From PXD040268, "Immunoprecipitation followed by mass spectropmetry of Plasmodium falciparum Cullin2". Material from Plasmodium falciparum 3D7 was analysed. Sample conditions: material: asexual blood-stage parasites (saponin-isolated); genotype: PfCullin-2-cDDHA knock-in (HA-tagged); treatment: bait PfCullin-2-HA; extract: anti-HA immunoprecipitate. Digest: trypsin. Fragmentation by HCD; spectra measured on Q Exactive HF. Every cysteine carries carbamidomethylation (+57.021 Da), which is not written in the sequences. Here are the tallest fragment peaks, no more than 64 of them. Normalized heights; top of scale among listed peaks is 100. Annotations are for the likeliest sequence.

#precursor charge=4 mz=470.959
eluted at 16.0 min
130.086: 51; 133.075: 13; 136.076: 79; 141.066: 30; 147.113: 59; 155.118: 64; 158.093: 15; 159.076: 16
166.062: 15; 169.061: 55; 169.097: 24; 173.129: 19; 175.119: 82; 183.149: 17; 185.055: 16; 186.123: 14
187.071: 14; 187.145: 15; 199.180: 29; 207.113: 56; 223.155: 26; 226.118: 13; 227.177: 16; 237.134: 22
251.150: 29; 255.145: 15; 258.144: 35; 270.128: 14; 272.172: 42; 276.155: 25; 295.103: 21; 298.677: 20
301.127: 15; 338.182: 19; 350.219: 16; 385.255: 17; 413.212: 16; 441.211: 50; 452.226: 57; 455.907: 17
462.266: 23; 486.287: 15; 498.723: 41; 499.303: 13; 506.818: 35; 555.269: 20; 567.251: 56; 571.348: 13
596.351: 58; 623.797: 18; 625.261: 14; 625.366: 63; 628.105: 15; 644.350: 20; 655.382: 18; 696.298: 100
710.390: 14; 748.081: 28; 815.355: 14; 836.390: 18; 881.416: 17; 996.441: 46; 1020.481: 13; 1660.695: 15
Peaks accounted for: 175.119 y1, 338.182 y2, 452.226 y3, 567.251 y4, 696.298 y5, 881.416 y7, 441.211 y7 2+, 996.441 y8, 498.723 y8 2+, 555.269 y9 2+, 623.797 y10 2+, 187.071 b2, 158.093 y1-NH3, 169.061 b2-H2O, 159.076 a2, 136.076 immonium Y
Interpretation: EGGNNYHIN[Deamidated]GKEDNYR (0.99)
Mods: deamidation on N9; Calculated monoisotopic mass: 1879.8085 Da; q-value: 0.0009; Taxon: Plasmodium falciparum; Order not fixed by the main ion series: E1-G2, G3-Y6, G10-K11